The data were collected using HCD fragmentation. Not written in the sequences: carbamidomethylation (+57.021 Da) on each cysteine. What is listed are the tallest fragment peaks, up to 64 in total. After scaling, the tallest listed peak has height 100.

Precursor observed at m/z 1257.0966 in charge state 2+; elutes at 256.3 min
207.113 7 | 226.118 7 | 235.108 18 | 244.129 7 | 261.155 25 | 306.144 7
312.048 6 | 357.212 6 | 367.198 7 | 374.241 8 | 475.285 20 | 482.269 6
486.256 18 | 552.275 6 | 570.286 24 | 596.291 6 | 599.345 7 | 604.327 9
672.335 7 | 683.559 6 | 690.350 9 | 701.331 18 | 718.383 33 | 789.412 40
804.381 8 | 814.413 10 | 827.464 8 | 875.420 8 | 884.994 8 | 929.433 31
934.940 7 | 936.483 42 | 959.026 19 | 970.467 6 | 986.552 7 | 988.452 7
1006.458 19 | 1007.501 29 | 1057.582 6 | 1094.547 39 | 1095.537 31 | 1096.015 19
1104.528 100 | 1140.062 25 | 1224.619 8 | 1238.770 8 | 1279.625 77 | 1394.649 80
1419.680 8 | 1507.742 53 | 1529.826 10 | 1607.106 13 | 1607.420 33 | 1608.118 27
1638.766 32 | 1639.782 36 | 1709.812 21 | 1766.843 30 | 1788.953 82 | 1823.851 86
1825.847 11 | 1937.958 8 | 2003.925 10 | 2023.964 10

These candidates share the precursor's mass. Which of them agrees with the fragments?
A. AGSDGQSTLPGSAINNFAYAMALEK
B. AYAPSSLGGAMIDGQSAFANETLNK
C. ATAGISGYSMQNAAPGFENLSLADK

Answer: B
Per candidate, the matched b and y ions number 0 for A, 26 for B and 1 for C.

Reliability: 0.99
Assignments:
261.155	y2 +NK
374.241	y3 +L
475.285	y4 +T
604.327	y5 +E
718.383	y6 +N
789.412	y7 +A
936.483	y8 +F
1007.501	y9 +A
1094.547	y10 +S
1279.625	y12 +GQ
1394.649	y13 +D
1507.742	y14 +I
1638.766	y15 +M
1709.812	y16 +A
1766.843	y17 +G
1823.851	y18 +G
2023.964	y20 +SL
1104.528	y22²⁺ +PS
1140.062	y23²⁺ +A
235.108	b2 +AY
306.144	b3 +A
690.350	b7
804.381	b9 +GG
875.420	b10 +A
1006.458	b11 +M
1419.680	b15
244.129	y2-NH3
357.212	y3-NH3
1095.537	y22-H2O²⁺
1096.015	y22-NH3²⁺
672.335	b7-H2O
988.452	b11-H2O
207.113	a2
1639.782	y15+i